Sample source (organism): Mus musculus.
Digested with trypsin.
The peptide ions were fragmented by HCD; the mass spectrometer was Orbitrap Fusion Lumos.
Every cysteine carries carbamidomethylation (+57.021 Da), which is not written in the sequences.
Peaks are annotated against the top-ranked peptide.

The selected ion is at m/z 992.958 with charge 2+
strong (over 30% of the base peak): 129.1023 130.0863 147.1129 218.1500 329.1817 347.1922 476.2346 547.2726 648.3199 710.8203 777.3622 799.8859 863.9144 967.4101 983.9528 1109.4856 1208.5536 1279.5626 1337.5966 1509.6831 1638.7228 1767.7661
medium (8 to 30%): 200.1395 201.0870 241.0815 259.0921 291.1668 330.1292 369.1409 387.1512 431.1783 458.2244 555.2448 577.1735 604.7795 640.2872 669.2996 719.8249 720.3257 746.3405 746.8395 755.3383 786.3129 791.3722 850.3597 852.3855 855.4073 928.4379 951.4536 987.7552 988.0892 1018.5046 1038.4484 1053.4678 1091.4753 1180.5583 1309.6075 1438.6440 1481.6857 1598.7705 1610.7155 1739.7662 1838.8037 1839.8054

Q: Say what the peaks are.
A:
147.1129: y1
218.1500: y2
347.1922: y3
476.2346: y4
547.2726: y5
648.3199: y6
777.3622: y7
1018.5046: y10
1598.7705: y15
799.8859: y15++
863.9144: y16++
928.4379: y17++
259.0921: b2
387.1512: b3
852.3855: b7
967.4101: b8
1038.4484: b9
1109.4856: b10
555.2448: b10++
1208.5536: b11
604.7795: b11++
1337.5966: b12
669.2996: b12++
1438.6440: b13
719.8249: b13++
1509.6831: b14
755.3383: b14++
1638.7228: b15
1767.7661: b16
1838.8037: b17
129.1023: y1-H2O
130.0863: y1-NH3
200.1395: y2-H2O
329.1817: y3-H2O
458.2244: y4-H2O
791.3722: y15-NH3++
855.4073: y16-NH3++
241.0815: b2-H2O
369.1409: b3-H2O
720.3257: b6-NH3
1091.4753: b10-H2O
710.8203: b13-H2O++
746.3405: b14-H2O++
1180.5583: a11
1309.6075: a12
1481.6857: a14
1739.7662: a16
983.9528: precursor-H2O++
201.0870: internal-AE
330.1292: internal-AEE
431.1783: internal-ETAE
746.8395: b14-H2O++ M+1
1839.8054: b17 M+1

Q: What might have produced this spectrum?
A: {"EEQPPRDDAAVETAEEAK": 0.99}

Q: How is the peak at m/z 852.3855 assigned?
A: The peak at m/z 852.3855 is b7: the first 7 residues (EEQPPRD), charge 1+.

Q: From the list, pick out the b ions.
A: b2, b3, b7, b8, b9, b10, b11, b12, b13, b14, b15, b16 and b17.